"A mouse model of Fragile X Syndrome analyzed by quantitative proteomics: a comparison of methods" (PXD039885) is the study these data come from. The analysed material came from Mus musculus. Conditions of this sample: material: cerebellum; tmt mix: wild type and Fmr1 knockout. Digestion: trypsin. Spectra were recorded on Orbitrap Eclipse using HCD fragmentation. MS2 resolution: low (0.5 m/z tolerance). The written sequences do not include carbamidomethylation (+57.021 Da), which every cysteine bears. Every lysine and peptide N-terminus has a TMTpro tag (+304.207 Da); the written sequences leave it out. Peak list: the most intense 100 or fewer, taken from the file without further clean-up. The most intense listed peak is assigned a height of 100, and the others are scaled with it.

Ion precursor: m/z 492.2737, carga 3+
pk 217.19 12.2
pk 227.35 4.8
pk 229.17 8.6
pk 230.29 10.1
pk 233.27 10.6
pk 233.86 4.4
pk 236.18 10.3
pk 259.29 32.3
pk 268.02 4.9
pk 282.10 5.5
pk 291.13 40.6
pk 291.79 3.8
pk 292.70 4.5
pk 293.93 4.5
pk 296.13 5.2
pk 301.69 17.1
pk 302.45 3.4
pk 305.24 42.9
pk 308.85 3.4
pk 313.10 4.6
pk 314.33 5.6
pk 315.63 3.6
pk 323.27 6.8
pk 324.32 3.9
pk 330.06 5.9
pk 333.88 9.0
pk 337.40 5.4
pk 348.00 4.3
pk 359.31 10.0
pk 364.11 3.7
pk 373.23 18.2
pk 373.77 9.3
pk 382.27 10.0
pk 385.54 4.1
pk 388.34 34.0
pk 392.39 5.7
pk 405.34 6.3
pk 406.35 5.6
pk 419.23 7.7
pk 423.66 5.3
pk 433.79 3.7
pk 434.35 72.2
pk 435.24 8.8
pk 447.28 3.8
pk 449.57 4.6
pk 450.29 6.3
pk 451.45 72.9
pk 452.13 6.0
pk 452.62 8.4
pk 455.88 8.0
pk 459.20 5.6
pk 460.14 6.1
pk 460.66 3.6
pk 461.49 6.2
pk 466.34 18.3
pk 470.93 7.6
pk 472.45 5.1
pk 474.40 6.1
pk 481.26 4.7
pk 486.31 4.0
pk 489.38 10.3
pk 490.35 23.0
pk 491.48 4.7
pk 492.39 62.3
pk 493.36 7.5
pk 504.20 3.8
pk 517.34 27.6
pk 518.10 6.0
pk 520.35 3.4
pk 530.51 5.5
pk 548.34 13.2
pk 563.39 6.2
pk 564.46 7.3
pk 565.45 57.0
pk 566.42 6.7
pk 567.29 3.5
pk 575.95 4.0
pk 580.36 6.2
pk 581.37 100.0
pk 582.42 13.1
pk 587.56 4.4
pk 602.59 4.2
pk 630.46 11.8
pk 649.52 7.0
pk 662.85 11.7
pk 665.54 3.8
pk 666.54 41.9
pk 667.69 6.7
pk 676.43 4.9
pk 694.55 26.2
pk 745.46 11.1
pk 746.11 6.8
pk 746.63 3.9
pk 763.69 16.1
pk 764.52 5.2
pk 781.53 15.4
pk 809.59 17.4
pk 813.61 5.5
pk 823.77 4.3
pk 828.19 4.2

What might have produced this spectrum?
1. EM[+15.9949]LDTNK (0.99)

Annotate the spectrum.
y_1 (451.45) | y_2 (565.45) | y_3 (666.54) | y_3++ (333.88) | y_4 (781.53) | b_1 (434.35) | b_2 (581.37) | b_3 (694.55) | b_4 (809.59) | b_5++ (455.88) | b_2-H2O (563.39) | b_1 M+1 (435.24) | y_2 M+1 (566.42) | b_2 M+1 (582.42) | y_3 M+1 (667.69)